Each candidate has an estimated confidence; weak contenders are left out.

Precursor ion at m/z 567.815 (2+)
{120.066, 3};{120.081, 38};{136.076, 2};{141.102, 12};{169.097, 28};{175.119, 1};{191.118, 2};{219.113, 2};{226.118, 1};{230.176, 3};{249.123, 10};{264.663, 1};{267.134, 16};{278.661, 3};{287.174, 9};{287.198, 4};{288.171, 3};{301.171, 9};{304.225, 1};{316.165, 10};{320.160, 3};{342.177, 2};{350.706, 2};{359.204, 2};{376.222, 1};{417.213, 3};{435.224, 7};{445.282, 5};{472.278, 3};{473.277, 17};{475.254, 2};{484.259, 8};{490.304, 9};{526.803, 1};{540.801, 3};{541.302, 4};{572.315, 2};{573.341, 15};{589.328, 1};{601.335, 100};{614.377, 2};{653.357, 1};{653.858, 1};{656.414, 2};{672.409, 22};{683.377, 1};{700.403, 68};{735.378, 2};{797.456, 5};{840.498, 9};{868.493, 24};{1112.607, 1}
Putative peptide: [+229.1629]-GWQVPAFT
Confidence in the match: 0.99
PTMs: a TMT 6/10/11-plex tag on the N-terminus | Elemental formula: C52[13C]4H80N11[15N]O13 | Bonds covered: 7 of 7 | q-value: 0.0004 | Termini: one end was not made by the enzyme
Fragment annotation:
601.34 → b3
700.40 → b4
120.08 → F immonium
169.10 → internal-PA
868.49 → b6
672.41 → a4
473.28 → b2
267.13 → y2
573.34 → a3
141.10 → internal-PA-CO
249.12 → y2-H2O
316.17 → internal-PAF
840.50 → a6
435.22 → y4
445.28 → a2
797.46 → b5
287.20 → b1
320.16 → y3-H2O
417.21 → y4-H2O
120.07 → y1
219.11 → internal-AF
191.12 → internal-AF-CO
683.38 → b4-NH3

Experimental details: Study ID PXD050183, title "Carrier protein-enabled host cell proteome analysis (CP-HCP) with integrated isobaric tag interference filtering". Sampled organism(s): Escherichia coli. Recorded for this sample: strain: DH5-alpha; material: cell lysate digest; medium: LB broth. Enzymatic digestion was performed using trypsin. The fragmentation method was HCD, and the measurements were made on Orbitrap Fusion.